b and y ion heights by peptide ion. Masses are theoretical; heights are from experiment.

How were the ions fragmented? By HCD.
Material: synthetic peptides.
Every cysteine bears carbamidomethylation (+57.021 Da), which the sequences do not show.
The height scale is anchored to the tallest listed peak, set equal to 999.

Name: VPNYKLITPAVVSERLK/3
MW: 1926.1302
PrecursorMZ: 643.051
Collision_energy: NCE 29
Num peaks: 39
147.1128 108 y1
197.1284 94 b2
260.1969 27 y2
311.1714 67 b3
316.6899 54 y5++
366.2242 243 y6++
415.7584 175 y7++
416.2980 40 y3
451.2769 148 y8++
465.2764 67 b8++
474.2347 67 b4
499.8033 999 y9++
513.8027 67 b9++
545.3406 108 y4
549.3213 364 b10++
550.3271 216 y10++
598.8555 270 b11++
602.3297 67 b5
606.8691 54 y11++
632.3726 891 y5
648.3897 54 b12++
663.4112 94 y12++
715.4138 67 b6
727.4587 162 y13++
731.4410 796 y6
808.9904 94 y14++
828.4978 94 b7
830.5094 364 y7
834.4776 13 b15++
866.0118 148 y15++
891.0197 40 b16++
901.5466 162 y8
914.5382 148 y16++
929.5455 216 b8
998.5993 324 y9
1097.6354 135 b10
1099.6470 67 y10
1196.7037 67 b11
1212.7311 27 y11

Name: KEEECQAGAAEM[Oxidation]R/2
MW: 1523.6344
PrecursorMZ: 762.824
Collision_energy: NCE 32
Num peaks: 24
175.1190 280 y1
322.1544 400 y2
387.1874 360 b3
451.1969 110 y3
505.2131 30 y9++
516.2300 230 b4
522.2341 260 y4
593.2712 160 y5
602.2510 20 b11++
650.2927 679 y6
676.2607 160 b5
721.3298 589 y7
804.3193 230 b6
849.3883 360 y8
875.3564 230 b7
932.3778 30 b8
1003.4149 160 b9
1009.4190 470 y9
1074.4520 689 b10
1138.4615 260 y10
1203.4946 999 b11
1267.5042 390 y11
1350.5300 20 b12
1396.5468 260 y12

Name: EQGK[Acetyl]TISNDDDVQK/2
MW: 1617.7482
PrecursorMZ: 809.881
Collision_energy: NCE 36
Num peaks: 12
147.1128 100 y1
258.1085 110 b2
275.1714 420 y2
374.2398 270 y3
489.2667 390 y4
604.2937 290 y5
719.3206 170 y6
833.3635 290 y7
920.3956 999 y8
1033.4796 350 y9
1134.5273 539 y10
1361.6543 160 y12

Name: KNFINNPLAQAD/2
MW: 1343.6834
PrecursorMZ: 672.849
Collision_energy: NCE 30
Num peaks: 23
134.0448 400 y1
205.0819 509 y2
243.1452 70 b2
333.1405 280 y3
366.1954 280 b6++
390.2136 70 b3
404.1776 140 y4
414.7218 470 b7++
471.2638 240 b8++
503.2976 160 b4
506.7823 140 b9++
517.2617 20 y5
570.8116 60 b10++
606.3302 210 b11++
614.3144 280 y6
617.3406 90 b5
728.3574 40 y7
731.3835 999 b6
828.4363 50 b7
842.4003 10 y8
941.5203 410 b8
1012.5574 509 b9
1140.6160 170 b10

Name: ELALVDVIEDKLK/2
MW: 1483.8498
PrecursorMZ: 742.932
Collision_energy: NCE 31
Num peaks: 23
147.1128 100 y1
243.1339 460 b2
260.1969 60 y2
314.1711 839 b3
388.2918 140 y3
427.2551 310 b4
480.2740 20 y8++
503.3188 120 y4
526.3235 80 b5
529.8082 90 y9++
586.3503 130 y10++
621.8688 300 y11++
632.3614 200 y5
641.3505 80 b6
678.4109 60 y12++
740.4189 40 b7
745.4454 320 y6
844.5139 240 y7
853.5029 10 b8
959.5408 999 y8
1058.6093 749 y9
1171.6932 260 y10
1242.7303 260 y11